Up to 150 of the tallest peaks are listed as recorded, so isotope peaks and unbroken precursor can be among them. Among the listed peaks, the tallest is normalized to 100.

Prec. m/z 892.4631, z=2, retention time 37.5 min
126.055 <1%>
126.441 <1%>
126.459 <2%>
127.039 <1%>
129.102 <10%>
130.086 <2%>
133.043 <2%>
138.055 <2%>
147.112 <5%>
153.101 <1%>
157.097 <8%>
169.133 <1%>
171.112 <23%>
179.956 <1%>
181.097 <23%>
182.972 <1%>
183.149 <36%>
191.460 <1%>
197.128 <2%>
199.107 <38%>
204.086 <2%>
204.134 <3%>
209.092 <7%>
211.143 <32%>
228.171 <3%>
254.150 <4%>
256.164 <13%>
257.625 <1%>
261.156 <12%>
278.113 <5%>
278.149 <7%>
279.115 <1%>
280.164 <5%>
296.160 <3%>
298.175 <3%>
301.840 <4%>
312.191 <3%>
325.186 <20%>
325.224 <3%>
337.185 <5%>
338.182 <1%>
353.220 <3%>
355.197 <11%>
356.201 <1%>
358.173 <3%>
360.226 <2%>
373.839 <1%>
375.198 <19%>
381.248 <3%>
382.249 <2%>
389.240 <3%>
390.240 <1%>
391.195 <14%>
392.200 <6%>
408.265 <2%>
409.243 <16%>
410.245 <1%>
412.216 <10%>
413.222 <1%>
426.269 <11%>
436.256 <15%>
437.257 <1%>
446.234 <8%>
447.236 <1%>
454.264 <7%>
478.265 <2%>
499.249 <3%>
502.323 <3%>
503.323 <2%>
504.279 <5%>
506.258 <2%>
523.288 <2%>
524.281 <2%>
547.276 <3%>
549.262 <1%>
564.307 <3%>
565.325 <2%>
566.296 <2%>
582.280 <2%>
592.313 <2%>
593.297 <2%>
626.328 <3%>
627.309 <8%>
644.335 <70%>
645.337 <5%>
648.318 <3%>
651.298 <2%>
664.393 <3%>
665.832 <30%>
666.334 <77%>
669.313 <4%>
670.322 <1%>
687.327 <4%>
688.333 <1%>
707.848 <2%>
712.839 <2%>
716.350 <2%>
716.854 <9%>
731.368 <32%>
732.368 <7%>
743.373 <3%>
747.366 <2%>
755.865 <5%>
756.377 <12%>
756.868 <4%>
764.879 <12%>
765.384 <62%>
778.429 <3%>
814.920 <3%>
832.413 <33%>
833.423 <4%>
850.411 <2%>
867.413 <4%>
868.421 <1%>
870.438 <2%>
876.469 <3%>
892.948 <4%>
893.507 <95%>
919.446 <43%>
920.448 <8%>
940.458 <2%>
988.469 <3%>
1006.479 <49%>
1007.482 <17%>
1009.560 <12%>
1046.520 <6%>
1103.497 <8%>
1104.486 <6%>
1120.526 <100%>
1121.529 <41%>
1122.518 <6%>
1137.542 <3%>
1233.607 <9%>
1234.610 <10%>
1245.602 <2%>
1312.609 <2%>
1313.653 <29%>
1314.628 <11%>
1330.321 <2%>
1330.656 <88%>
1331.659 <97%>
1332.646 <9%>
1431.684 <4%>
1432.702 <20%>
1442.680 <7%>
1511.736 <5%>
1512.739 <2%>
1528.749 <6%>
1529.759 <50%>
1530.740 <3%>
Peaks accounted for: y12 at 1120.526; y14 isotope at 1331.659; y14 at 1330.656; y7 at 644.335; y11 at 1006.479; y10 at 919.446; y12 isotope at 1121.529; int PT at 199.107; int PI-CO at 183.149; y9 at 832.413; int PI at 211.143; y8 at 731.368; y14^2 at 665.832; int PT-H2O at 181.097; int PT-CO at 171.112; int PIN at 325.186; y4 at 375.198; y11 isotope at 1007.482; int PTPI at 409.243; b5-H2O at 436.256; b3 at 256.164; y16-NH3^2 at 756.377; y3 at 261.156; y16^2 at 764.879; int GVPT at 355.197; a5 at 426.269; y13 isotope at 1234.610; int PINS at 412.216; a2 at 129.102; y13 at 1233.607; y10 isotope at 920.448; y5 at 446.234; y12-NH3 at 1103.497; y7-NH3 at 627.309; b2 at 157.097; y8 isotope at 732.368; b5 at 454.264; int PTP-H2O at 278.149; y16 at 1528.749; y7 isotope at 645.337; y1 at 147.112; y16-NH3 at 1511.736; int VPT-H2O at 280.164; y16-H2O^2 at 755.865; int GVP at 254.150; y9 isotope at 833.423; y15 at 1431.684; y4-NH3 at 358.173; y2 at 204.134; a4 at 325.224; y11-H2O at 988.469; b7 at 664.393; y7-H2O at 626.328; int PINSS at 499.249; b4 at 353.220; int PTP at 296.160; a3 at 228.171; int VPT at 298.175; int TPI at 312.191; y6 at 547.276; int PTPIN at 523.288; y15-NH3^2 at 707.848; int VP at 197.128; y16-NH3 isotope at 1512.739; y15^2 at 716.350; y1-NH3 at 130.086; b5-H2O isotope at 437.257; int VP-CO at 169.133; y5 isotope at 447.236; int GVPT isotope at 356.201; int PINS isotope at 413.222; int PTPI isotope at 410.245
Best match: VGVPTPINSSTSPTANGGK (confidence 0.99)
Modified residues: none
Chemical formula: C75H126N22O28
Theoretical neutral mass: 1782.9112 Da
Mass error: +0.3 ppm
Matched intensity: 66%
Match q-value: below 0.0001
Protein: Protein phosphatase PP2A regulatory subunit B (SMACR_04241, A0A8S8ZUE0)
Protein's organism: Sordaria macrospora
Order not shown by the fragments: V1-G2

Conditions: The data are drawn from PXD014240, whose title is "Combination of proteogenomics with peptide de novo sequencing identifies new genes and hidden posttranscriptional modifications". Species: Sordaria macrospora. Conditions of this sample: strain: R19027 (wild type); genotype: wild type; genome: PRJNA391581; material: mycelium; time: 7 days; medium: BMM liquid medium; method: trypsin digestion, pH 8. Proteins were proteolysed with trypsin.